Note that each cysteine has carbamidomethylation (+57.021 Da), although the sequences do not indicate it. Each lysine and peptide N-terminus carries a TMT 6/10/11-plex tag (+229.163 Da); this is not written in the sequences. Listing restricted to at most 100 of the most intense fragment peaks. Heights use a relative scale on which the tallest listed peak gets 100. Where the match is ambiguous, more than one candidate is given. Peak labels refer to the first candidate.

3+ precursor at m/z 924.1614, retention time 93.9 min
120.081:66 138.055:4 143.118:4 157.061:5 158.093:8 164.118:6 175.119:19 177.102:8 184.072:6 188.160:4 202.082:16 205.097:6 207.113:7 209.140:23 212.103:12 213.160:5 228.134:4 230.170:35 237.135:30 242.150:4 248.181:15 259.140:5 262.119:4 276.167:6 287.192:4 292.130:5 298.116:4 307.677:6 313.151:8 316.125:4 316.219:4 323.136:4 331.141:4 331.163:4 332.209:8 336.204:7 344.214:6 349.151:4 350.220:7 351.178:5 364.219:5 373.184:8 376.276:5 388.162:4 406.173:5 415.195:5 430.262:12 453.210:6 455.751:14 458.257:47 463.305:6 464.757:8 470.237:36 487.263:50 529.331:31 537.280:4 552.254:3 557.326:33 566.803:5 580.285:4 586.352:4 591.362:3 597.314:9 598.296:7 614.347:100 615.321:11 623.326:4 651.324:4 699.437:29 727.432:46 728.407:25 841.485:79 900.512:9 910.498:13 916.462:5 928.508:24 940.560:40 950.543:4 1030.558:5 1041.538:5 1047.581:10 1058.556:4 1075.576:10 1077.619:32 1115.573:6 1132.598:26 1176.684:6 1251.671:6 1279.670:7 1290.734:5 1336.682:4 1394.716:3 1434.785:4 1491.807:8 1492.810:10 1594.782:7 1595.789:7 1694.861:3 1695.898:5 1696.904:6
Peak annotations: 175.119 (y(1)+ +R), 276.167 (y(2)+ +T), 487.263 (y(4)+ +PN), 615.321 (y(5)+ +Q), 728.407 (y(6)+ +L), 940.560 (y(8)+ +VI), 1077.619 (y(9)+ +H), 1176.684 (y(10)+ +V), 1290.734 (y(11)+ +N), 1434.785 (y(13)+ +GS), 1491.807 (y(14)+ +G), 1695.898 (y(16)+ +GF), 287.192 (b(1)+ +G), 344.214 (b(2)+ +G), 458.257 (b(3)+ +N), 557.326 (b(4)+ +V), 614.347 (b(5)+ +G), 727.432 (b(6)+ +I), 928.508 (b(8)+ +NS), 1075.576 (b(9)+ +F), 1132.598 (b(10)+ +G), 1279.670 (b(11)+ +F), 1336.682 (b(12)+ +G), 1594.782 (b(15)+ +GSN), 158.093 (y(1)-NH3+), 259.140 (y(2)-NH3+), 373.184 (y(3)-NH3+), 470.237 (y(4)-NH3+), 598.296 (y(5)-NH3+), 910.498 (b(8)-H2O+), 1058.556 (b(9)-NH3+), 1115.573 (b(10)-NH3+), 316.219 (a(2)+), 430.262 (a(3)+), 529.331 (a(4)+), 586.352 (a(5)+), 699.437 (a(6)+), 900.512 (a(8)+), 1047.581 (a(9)+), 1251.671 (a(11)+), 177.102 (int(FG-CO)), 184.072 (int(NS-H2O)), 202.082 (int(NS)), 205.097 (int(FG)), 209.140 (int(VH-CO)), 212.103 (int(PN)), 213.160 (int(VI)), 228.134 (int(IN)), 237.135 (int(VH)), 242.150 (int(LQ)), 262.119 (int(GFG)), 292.130 (int(SFG)), 313.151 (int(PNT)), 316.125 (int(GGSN)), 331.141 (int(NSF-H2O)), 336.204 (int(VHV)), 349.151 (int(NSF)), 350.220 (int(HVI)), 351.178 (int(NVH)), 406.173 (int(NSFG)), 463.305 (int(HVIL)), 120.081 (imm F), 230.170 (whole tag), 1492.810 (y(14)+ M+1), 1595.789 (b(15)+ M+1), 1696.904 (y(16)+ M+1)
Call: GGNVGINSFGFGGSNVHVILQPNTR
Estimated confidence: near certain, 99%
Chemical formula: C119[13C]4H193N36[15N]O36 | Precursor mass error: +4.0 ppm | Cleavages seen: 20 of 24 | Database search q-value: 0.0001 | Protein: Fatty acid synthase (Fasn, P19096) | Position in protein: 385-409 | Organism: Mus musculus | Precursor neutral mass: 2769.462 Da | Order not shown by the fragments: N7-S8, G13-S14, V18-I19, P22-N23

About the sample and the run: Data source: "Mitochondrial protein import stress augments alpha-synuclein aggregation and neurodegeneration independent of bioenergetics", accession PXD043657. Sample origin: Mus musculus. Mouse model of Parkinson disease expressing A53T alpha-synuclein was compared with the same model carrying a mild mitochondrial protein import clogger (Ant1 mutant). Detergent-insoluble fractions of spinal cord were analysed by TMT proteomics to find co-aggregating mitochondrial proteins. Conditions of this sample: material: spinal cord, Triton X-100 insoluble fraction; extract: 0.5% Triton X-100 insoluble fraction. The protease here was trypsin. The instrument in this experiment was Orbitrap Fusion Lumos.